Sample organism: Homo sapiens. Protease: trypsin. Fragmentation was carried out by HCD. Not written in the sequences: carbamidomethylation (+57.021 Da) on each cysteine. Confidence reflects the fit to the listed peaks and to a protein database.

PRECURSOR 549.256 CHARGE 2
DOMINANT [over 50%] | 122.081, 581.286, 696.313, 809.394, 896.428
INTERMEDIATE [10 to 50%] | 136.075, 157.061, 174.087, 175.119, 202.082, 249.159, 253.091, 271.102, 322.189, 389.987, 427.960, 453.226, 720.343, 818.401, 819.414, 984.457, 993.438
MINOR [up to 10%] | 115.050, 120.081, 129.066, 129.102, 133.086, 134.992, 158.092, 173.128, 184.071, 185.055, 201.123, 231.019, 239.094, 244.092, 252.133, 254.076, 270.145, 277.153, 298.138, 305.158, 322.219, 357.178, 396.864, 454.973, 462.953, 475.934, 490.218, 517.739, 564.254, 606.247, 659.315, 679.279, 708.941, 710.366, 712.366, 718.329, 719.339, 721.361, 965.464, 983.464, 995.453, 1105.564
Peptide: NSSLDQMFR (prob. 99%)
Mods: none
Monoisotopic mass: 1096.4971 Da
Share of listed intensity explained: 57%
Protein match: Dexamethasone-induced Ras-related protein 1 (RASD1, Q9Y272)
Position in protein: 181-189
Species: Homo sapiens
Observed mass: 1096.497 Da
Assignments: 120.081 immonium F, 158.092 y1-NH3, 173.128 internal-SL-CO, 174.087 a2, 175.119 y1, 184.071 b2-H2O, 185.055 b2-NH3, 201.123 internal-SL, 202.082 b2, 244.092 internal-DQ, 271.102 b3-H2O, 305.158 y2-NH3, 322.189 y2, 357.178 internal-LDQ, 453.226 y3, 564.254 y4-NH3, 581.286 y4, 679.279 y5-NH3, 696.313 y5, 809.394 y6, 896.428 y7, 983.464 y8